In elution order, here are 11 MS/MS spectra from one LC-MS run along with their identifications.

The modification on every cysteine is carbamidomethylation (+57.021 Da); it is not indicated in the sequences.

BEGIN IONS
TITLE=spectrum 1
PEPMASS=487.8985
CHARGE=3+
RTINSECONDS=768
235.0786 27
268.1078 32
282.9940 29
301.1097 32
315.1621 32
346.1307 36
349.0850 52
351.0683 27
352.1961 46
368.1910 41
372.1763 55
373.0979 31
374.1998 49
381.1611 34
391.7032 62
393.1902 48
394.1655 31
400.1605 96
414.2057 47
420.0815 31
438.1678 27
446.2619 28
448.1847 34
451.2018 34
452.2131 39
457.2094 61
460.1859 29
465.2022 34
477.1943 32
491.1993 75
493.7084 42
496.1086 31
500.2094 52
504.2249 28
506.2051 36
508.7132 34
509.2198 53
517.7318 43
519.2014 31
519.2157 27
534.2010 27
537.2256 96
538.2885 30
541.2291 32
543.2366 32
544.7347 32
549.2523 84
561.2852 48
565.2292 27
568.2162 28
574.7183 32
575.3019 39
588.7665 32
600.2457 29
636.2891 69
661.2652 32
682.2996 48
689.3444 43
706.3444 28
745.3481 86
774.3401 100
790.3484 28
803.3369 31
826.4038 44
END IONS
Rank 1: DHFHVHQDGELK [0.99]
Molecular formula: C64H92N20O20 | Mass error: -4.1 ppm | Residues the ladder does not order: D1-F3, G9-K12
Fragment ions: b4 (537.23); b3 (400.16); b5 (636.29); b8-NH3^2+ (500.21); y5 (561.29); y7 (826.40); y6 (689.34); b7^2+ (451.20); b8^2+ (508.71); y4 (446.26); b2-H2O (235.08); b4-H2O (519.22)

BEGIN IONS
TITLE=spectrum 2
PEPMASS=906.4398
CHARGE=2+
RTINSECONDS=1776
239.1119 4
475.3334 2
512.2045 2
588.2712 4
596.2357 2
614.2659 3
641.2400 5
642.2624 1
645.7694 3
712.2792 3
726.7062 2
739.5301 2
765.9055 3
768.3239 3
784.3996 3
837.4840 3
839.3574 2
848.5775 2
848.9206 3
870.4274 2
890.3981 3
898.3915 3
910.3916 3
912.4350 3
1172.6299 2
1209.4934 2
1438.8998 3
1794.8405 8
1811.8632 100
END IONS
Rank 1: DTGTHEPTANQGETILK [0.90]
Molecular formula: C75H122N22O30 | Mass error: -2.6 ppm | Residues the ladder does not order: T2-H5, P7-T8, N10-G12, E13-K17
Fragment ions: prec (1811.86); b6 (641.24); b15-NH3^2+ (768.32); b9 (910.39); y16^2+ (848.92); b5 (512.20); b8 (839.36); b12 (1209.49)

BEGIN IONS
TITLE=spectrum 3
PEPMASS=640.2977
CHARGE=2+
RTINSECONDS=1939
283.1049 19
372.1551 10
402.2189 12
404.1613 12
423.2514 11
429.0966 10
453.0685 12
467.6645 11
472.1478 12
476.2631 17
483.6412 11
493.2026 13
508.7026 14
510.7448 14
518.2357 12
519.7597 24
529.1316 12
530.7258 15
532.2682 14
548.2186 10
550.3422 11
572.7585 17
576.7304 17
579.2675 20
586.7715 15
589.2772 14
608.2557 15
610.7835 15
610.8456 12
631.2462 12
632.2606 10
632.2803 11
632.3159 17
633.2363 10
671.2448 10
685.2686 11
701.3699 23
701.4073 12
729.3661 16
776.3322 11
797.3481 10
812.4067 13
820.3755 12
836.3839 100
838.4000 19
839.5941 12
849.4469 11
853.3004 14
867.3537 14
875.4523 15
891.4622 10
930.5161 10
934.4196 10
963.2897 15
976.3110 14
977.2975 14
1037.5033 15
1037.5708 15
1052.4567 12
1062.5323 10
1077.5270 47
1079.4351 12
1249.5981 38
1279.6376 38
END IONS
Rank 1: DSLQGSSEFGPR [0.90]
Molecular formula: C53H82N16O21 | Mass error: -2.5 ppm | Residues the ladder does not order: D1-S2, L3-Q4, G5-E8, F9-R12
Fragment ions: y8 (836.38); y10 (1077.53); y4 (476.26)

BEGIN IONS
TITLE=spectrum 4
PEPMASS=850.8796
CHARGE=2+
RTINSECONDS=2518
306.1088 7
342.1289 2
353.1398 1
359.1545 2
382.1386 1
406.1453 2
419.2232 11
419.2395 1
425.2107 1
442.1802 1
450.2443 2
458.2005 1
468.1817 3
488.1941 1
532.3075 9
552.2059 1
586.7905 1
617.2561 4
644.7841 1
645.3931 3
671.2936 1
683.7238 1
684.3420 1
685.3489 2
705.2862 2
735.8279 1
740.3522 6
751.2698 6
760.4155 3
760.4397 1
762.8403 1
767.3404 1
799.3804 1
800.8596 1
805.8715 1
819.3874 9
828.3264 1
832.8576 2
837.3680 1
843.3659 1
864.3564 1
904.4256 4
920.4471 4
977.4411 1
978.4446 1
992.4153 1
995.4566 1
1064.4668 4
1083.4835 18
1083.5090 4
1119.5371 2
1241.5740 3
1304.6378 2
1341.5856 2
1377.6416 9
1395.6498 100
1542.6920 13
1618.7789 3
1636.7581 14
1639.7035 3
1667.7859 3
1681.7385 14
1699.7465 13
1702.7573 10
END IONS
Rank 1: TGM(+15.99)PGGTYCDIISGQK [0.99]
Molecular formula: C70H113N19O26S2 | Mass error: -5.8 ppm | Residues the ladder does not order: T1-G2, P4-G5, G6-T7, S13-K16
Fragment ions: y13 (1395.65); y14 (1542.69); y4 (419.22); y5 (532.31); y13-H2O (1377.64); b3 (306.11); y9 (1083.51); y8 (920.45); y6 (645.39); y7 (760.42); y11 (1241.57); y14-H2O^2+ (762.84); int(YCDI) (552.21)

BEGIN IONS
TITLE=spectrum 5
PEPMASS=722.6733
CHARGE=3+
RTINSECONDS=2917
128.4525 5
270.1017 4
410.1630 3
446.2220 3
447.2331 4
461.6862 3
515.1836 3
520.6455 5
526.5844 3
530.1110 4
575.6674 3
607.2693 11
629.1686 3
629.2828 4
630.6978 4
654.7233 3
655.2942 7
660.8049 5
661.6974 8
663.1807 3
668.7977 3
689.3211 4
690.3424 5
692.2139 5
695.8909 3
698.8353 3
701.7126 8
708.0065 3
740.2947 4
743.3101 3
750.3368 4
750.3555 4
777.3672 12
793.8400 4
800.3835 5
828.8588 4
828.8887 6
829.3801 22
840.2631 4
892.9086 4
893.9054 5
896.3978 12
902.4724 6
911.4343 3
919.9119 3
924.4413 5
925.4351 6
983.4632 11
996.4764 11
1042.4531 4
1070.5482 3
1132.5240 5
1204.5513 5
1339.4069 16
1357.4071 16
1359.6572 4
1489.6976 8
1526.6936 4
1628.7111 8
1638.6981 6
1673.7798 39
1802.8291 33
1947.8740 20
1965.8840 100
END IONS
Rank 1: TVYEGQELNHAFGLCHYK [0.99]
Molecular formula: C97H140N26O29S | Mass error: -0.9 ppm | Residues the ladder does not order: T1-V2, G5-E7, L8-N9, H10-A11, G13-L14, H16-K18
Fragment ions: y16 (1965.88); y14 (1673.78); y15 (1802.83); y16-H2O (1947.87); y6 (777.37); y16^2+ (983.46); y4 (607.27); y14-NH3^2+ (828.89); y9 (1132.52); y13-NH3^2+ (800.38); y7 (924.44); y3 (447.23); y11 (1359.66); y15-H2O^2+ (892.91); b16-H2O^2+ (919.91)

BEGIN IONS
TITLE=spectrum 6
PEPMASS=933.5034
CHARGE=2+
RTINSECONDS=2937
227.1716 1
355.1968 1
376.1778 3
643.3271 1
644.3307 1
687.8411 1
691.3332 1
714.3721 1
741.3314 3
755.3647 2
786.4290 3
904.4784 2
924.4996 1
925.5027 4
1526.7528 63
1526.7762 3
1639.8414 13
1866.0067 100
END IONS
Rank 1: LIIPGSPNCKPTIVNDK [0.90]
Molecular formula: C82H140N22O25S | Mass error: -8.5 ppm | Residues the ladder does not order: P4-S6, P7-K10, P11-V14, N15-K17
Fragment ions: prec (1866.01); y14 (1526.75); y15 (1639.84); y3 (376.18); y7 (786.43); y14-NH3^2+ (755.36); y11^2+ (643.33); int(IPGS) (355.20); prec-H2O^2+ (924.50); b2 (227.17)

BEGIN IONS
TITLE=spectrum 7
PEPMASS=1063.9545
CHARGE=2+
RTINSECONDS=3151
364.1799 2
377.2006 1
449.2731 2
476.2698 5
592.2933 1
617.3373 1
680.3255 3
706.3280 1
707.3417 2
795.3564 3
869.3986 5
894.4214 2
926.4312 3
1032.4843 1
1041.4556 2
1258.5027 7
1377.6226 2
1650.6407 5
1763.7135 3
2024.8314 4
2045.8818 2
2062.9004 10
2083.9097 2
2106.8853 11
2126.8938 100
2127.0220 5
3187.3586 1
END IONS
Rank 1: YTVIDNYGCM(+15.99)VDGM(+15.99)VTEK [0.99]
Molecular formula: C89H139N21O33S3 | Mass error: -2.9 ppm | Residues the ladder does not order: Y1-V3, G13-M14, T16-K18
Fragment ions: prec (2126.89); y11 (1258.50); y4 (476.27); y14 (1650.64); b7 (869.40); b8 (926.43); y7 (795.36); y15 (1763.71); y6 (680.33); y9 (1041.46); y8 (894.42); b3 (364.18); y3 (377.20); b6 (706.33); b5 (592.29)

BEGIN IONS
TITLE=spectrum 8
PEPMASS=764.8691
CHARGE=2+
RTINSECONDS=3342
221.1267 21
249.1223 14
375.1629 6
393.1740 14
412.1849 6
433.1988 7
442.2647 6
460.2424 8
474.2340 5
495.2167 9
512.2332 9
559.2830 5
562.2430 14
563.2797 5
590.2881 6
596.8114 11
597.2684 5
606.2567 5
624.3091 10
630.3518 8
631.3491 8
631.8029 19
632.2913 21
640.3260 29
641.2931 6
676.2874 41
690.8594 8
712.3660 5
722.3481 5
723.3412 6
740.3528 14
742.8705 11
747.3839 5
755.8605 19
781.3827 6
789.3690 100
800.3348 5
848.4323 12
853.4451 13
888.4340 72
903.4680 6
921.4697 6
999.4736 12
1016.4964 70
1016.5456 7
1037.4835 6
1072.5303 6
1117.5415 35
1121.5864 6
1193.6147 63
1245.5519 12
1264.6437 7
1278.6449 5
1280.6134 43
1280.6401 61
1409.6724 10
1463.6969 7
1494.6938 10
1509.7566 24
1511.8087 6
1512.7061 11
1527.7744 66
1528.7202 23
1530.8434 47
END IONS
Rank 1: TFYTQVLNEEER [0.99]
Molecular formula: C67H101N17O24 | Mass error: +2.0 ppm | Residues the ladder does not order: T1-F2, E10-R12
Fragment ions: y6 (789.37); y7 (888.43); y8 (1016.50); y10 (1280.61); y5 (676.29); y9 (1117.54); prec (1528.72); a2 (221.13); y10-NH3^2+ (632.29); prec-H2O^2+ (755.86); y10-H2O^2+ (631.80); int(YTQ) (393.17); b6 (740.35); b2 (249.12); y4 (562.24); b7 (853.45); y8-NH3 (999.47); y11-H2O (1409.67); b4-H2O (495.22); y3 (433.20); int(YTQ-H2O) (375.16); int(TQVL) (442.26); b3 (412.18); b5 (641.29); b6-NH3 (723.34); b6-H2O (722.35); y9^2+ (559.28); a6 (712.37)

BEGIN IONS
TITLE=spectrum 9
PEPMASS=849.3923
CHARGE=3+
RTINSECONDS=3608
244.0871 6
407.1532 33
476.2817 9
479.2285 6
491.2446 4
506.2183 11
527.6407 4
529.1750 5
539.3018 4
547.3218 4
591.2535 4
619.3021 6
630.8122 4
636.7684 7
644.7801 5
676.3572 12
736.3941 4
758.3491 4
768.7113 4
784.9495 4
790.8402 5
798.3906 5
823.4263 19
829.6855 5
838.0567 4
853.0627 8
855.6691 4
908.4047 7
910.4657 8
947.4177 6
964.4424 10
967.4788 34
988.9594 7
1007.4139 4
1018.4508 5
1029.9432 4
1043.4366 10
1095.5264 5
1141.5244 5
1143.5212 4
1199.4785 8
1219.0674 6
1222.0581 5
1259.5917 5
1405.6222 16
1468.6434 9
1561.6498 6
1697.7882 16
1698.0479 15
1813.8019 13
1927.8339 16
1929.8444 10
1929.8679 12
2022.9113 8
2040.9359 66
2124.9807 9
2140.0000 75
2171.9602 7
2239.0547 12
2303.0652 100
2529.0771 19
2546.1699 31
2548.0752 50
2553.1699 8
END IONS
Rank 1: NEYVLNDHGVM(+15.99)YQGSFEAVTTR [0.99]
Molecular formula: C110H164N30O38S | Mass error: +0.3 ppm | Residues the ladder does not order: N1-E2, D7-V10, V19-R22
Fragment ions: y20 (2303.07); y19 (2140.00); y18 (2040.94); y9 (967.48); b3 (407.15); y7 (823.43); y17 (1927.83); y12 (1405.62); y16 (1813.80); y6 (676.36); y20-CH4SO (2239.05); b4 (506.22); y17^2+ (964.44); y4 (476.28); y18-H2O (2022.91); y8 (910.47); b2 (244.09); b5 (619.30); b13-H2O (1561.65); b10 (1141.52); y10 (1095.53); b11^2+ (644.78); y20-NH3^2+ (1143.52); y5 (547.32)

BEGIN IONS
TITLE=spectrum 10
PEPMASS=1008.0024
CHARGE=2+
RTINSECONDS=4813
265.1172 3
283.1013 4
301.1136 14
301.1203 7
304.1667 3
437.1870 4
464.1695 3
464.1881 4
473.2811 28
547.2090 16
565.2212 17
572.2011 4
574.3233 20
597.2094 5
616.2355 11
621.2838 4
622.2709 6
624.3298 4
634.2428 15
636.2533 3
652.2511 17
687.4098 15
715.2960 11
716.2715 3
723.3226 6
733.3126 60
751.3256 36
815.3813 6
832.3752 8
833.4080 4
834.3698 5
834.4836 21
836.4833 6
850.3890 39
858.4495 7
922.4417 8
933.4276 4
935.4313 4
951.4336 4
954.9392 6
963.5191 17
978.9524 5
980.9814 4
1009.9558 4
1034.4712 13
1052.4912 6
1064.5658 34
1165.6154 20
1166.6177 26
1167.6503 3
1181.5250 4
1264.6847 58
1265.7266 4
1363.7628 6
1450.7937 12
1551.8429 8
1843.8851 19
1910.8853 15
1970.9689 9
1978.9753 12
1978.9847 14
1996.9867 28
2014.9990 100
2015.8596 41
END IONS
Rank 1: DGQYTSVVTTEFITGQLR [0.99]
Molecular formula: C88H139N23O31 | Mass error: -5.2 ppm | Residues the ladder does not order: D1-Q3, G15-R18
Fragment ions: prec (2015.00); b7-H2O (733.31); y11 (1264.68); b8 (850.39); b7 (751.33); y9 (1064.57); y4 (473.28); y10 M+1 (1166.62); y7 (834.48); y10 (1165.62); y5 (574.32); y8 (963.52); b5 (565.22); b6 (652.25); b5-H2O (547.21); b6-H2O (634.24); y6 (687.41); b3 (301.11); b10-H2O (1034.47); y13 (1450.79); b8-H2O (832.38); y14 (1551.84); a7 (723.32); y12 (1363.76); b10 (1052.49); b11 (1181.53); y11-NH3^2+ (624.33); b9-H2O (933.43); b9 (951.43); b3-H2O (283.10); int(YT) (265.12); b4 (464.17)

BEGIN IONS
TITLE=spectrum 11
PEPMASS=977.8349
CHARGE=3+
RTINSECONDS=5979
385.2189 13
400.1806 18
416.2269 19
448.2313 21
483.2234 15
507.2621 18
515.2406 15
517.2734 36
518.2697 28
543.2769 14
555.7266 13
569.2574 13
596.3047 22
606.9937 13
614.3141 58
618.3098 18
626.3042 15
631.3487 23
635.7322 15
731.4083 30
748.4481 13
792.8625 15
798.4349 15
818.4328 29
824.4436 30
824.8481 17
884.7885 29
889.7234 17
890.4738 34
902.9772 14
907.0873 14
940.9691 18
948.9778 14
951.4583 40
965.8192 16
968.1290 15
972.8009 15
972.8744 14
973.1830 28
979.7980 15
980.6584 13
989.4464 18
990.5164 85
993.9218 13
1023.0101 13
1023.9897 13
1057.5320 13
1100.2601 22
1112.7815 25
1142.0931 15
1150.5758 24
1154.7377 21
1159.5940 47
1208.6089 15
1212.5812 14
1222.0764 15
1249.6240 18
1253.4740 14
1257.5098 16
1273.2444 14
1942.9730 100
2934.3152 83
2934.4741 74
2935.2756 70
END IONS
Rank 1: VGSAADIPLDIGEFDLSQLTASLTTPSGR [0.90]
Molecular formula: C127H207N33O46 | Mass error: -1.5 ppm | Residues the ladder does not order: V1-I7, P8-L9, D10-L19, T20-A21, P26-R29
Fragment ions: y10 (990.52); b7 (614.31); y22^2+ (1159.59); y5 (517.27); y7 (731.41); b9 (824.44); y8 (818.43); y22-H2O^2+ (1150.58); b7-H2O (596.30); y4 (416.23); y6 (618.31); b6-H2O (483.22)

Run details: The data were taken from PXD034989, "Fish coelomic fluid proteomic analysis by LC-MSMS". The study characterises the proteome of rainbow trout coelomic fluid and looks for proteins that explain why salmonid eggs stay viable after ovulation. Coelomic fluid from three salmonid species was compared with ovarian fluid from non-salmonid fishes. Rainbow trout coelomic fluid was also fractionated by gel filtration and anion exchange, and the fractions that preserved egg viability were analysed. Enzyme used for proteolysis: trypsin. Acquisition instrument: timsTOF Pro.